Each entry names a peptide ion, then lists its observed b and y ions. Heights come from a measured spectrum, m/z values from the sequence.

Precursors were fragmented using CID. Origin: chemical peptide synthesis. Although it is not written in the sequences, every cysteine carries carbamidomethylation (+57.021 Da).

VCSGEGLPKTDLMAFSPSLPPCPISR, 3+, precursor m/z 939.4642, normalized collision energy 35
365.1892 : 1 = y6^2
413.7156 : 21 = y7^2
470.2577 : 2 = y8^2
472.2878 : 6 = y4
533.2025 : 1 = b5
562.3000 : 12 = y10^2
572.7688 : 2 = b11^2
605.8161 : 3 = y11^2
629.3108 : 1 = b12^2
632.3185 : 3 = y5
679.3503 : 1 = y12^2
694.8311 : 2 = b13^2
703.3079 : 6 = b7
714.8688 : 2 = y13^2
729.3712 : 7 = y6
730.3496 : 4 = b14^2
780.3891 : 1 = y14^2
800.3607 : 2 = b8
803.8839 : 8 = b15^2
826.4240 : 100 = y7
836.9311 : 2 = y15^2
847.3998 : 21 = b16^2
894.4446 : 4 = y16^2
895.9262 : 7 = b17^2
928.4557 : 6 = b9
995.9843 : 47 = b19^2
1009.0159 : 3 = y18^2
1026.5400 : 4 = y9
1029.5034 : 2 = b10
1044.5106 : 3 = b20^2
1057.5422 : 7 = y19^2
1093.0370 : 3 = b21^2
1114.0844 : 3 = y20^2
1123.5929 : 30 = y10
1142.5951 : 2 = y21^2
1144.5303 : 3 = b11
1173.0524 : 4 = b22^2
1207.1163 : 2 = y22^2
1210.6249 : 9 = y11
1235.6271 : 2 = y23^2
1257.6144 : 3 = b12
1278.1207 : 3 = b24^2
1279.1431 : 10 = y24^2
1321.6368 : 2 = b25^2
1357.6932 : 2 = y12
1359.1584 : 2 = y25^2
1388.6549 : 2 = b13
1459.6920 : 2 = b14
1606.7604 : 3 = b15
1693.7924 : 5 = b16
1990.9613 : 6 = b19

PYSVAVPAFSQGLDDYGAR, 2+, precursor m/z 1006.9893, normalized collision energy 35
348.1554 : 2 = b3
447.2238 : 2 = b4
466.2408 : 3 = y4
518.2609 : 10 = b5
581.2678 : 3 = y5
617.3293 : 25 = b6
696.2947 : 2 = y6
698.8282 : 3 = y13^2
748.3624 : 2 = y14^2
785.4192 : 1 = b8
866.4003 : 4 = y8
932.4876 : 2 = b9
1081.4908 : 7 = y10
1228.5593 : 4 = y11
1299.5964 : 2 = y12
1396.6492 : 100 = y13
1432.7107 : 1 = b14
1495.7175 : 7 = y14
1547.7377 : 1 = b15
1566.7546 : 4 = y15

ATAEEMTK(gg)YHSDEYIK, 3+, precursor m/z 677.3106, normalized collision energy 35
244.1292 : 2 = b3
373.1718 : 3 = b4
423.2602 : 2 = y3
446.2140 : 3 = y7^2
502.2144 : 4 = b5
527.7457 : 8 = y8^2
552.3028 : 4 = y4
570.2555 : 2 = b9^2
633.2549 : 6 = b6
638.7850 : 3 = b10^2
648.8146 : 18 = y9^2
667.3297 : 13 = y5
699.3384 : 21 = y10^2
734.3026 : 1 = b7
739.8145 : 3 = b12^2
754.3618 : 3 = y6
764.8586 : 36 = y11^2
829.3799 : 53 = y12^2
885.8674 : 4 = b14^2
891.4207 : 3 = y7
893.9012 : 20 = y13^2
929.4198 : 100 = y14^2
942.4094 : 2 = b15^2
976.4404 : 3 = b8
979.9437 : 3 = y15^2
1054.4840 : 1 = y8

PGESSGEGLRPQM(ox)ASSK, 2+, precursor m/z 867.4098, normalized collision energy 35
644.2522 : 38 = b7
682.3354 : 12 = y13^2
725.8514 : 25 = y14^2
750.8410 : 25 = b15^2
764.3607 : 50 = y7
790.3727 : 12 = y15^2
794.3570 : 25 = b16^2
814.3577 : 25 = b9
818.8834 : 25 = y16^2
920.4619 : 25 = y8
970.4589 : 100 = b10
1090.5674 : 50 = y10
1195.5702 : 25 = b12

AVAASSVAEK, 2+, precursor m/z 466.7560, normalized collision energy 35
147.1128 : 3 = y1
171.1128 : 21 = b2
242.1499 : 10 = b3
276.1554 : 3 = y2
310.6661 : 2 = y6^2
313.1870 : 10 = b4
347.1925 : 3 = y3
381.7032 : 7 = y8^2
400.2191 : 8 = b5
431.2375 : 9 = y9^2
446.2609 : 15 = y4
487.2511 : 3 = b6
533.2930 : 10 = y5
586.3195 : 7 = b7
620.3250 : 32 = y6
657.3566 : 2 = b8
691.3621 : 19 = y7
762.3992 : 100 = y8
786.3992 : 3 = b9

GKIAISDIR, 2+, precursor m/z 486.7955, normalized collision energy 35
175.1190 : 4 = y1
186.1237 : 17 = b2
288.2030 : 100 = y2
299.2078 : 14 = b3
370.2449 : 14 = b4
394.2372 : 1 = y7^2
403.2299 : 3 = y3
570.3610 : 2 = b6
603.3461 : 23 = y5
674.3832 : 50 = y6
685.3879 : 83 = b7
787.4672 : 46 = y7
798.4720 : 1 = b8